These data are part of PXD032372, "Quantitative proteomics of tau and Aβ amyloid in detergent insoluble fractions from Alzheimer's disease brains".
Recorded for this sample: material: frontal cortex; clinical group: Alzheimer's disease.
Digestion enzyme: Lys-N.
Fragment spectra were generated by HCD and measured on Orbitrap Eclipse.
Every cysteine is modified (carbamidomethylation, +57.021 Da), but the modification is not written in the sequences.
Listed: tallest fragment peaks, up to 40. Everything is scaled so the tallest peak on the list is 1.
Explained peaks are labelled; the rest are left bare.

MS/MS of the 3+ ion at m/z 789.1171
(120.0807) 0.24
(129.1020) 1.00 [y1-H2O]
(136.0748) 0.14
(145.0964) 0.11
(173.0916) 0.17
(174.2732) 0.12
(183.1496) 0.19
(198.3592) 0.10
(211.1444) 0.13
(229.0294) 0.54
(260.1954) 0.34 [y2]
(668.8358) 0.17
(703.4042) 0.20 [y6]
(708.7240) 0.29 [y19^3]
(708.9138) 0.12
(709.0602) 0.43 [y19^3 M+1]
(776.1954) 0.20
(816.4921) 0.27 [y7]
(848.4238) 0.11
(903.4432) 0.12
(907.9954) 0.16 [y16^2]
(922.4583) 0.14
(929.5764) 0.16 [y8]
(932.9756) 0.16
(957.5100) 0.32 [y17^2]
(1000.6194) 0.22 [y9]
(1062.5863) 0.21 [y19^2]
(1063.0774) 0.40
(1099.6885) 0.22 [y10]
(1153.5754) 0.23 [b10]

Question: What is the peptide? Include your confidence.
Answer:
1. KLPIVNEDDELVAIIARTDLK 99%